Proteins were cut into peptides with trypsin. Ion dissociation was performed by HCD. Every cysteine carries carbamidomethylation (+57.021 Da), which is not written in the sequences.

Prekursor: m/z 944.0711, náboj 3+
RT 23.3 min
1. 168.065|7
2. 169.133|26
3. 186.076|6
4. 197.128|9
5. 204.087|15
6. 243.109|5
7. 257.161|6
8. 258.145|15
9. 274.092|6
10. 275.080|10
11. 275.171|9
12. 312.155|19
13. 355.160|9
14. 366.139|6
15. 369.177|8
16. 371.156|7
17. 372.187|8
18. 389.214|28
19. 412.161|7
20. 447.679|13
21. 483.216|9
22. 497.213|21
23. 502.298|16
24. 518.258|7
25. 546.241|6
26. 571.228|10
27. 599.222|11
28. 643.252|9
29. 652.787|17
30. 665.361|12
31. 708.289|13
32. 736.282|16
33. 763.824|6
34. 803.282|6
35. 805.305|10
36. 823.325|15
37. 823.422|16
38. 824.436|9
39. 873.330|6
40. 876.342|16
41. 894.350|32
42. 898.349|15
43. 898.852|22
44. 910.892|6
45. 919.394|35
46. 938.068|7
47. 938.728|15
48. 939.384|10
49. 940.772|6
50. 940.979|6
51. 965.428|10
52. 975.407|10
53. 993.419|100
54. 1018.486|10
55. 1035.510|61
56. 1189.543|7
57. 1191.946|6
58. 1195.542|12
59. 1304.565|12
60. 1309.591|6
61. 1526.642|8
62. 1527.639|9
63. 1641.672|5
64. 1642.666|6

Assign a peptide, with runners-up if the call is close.
1) ATECHHSAVPVDGCNCPDGTYLNQK: 99%

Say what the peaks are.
{"internal-VP-CO": 169.133, "internal-VP": 197.128, "internal-NQ": 243.109, "y2-H2O+": 257.161, "y2-NH3+": 258.145, "internal-CN": 275.080, "y2+": 275.171, "internal-PVD": 312.155, "internal-PVDG": 369.177, "internal-PDGT": 371.156, "y3-NH3+": 372.187, "y3+": 389.214, "b7++": 412.161, "b8++": 447.679, "b9++": 497.213, "y4+": 502.298, "y9++": 518.258, "a5+": 571.228, "b5+": 599.222, "internal-PVDGCN": 643.252, "b12++": 652.787, "y5+": 665.361, "a6+": 708.289, "b6+": 736.282, "y13++": 763.824, "b7-H2O+": 805.305, "y7+": 823.422, "b8-H2O+": 876.342, "b8+": 894.350, "b16++": 898.349, "b16++ 13C": 898.852, "y16++": 919.394, "precursor-H2O+++": 938.068, "a9+": 965.428, "b9-H2O+": 975.407, "b9+": 993.419, "y9-NH3+": 1018.486, "y9+": 1035.510, "b11+": 1189.543, "y10+": 1195.542, "b12+": 1304.565, "y11+": 1309.591, "y13+": 1526.642, "y13+ 13C": 1527.639, "y14+": 1641.672, "y14+ 13C": 1642.666}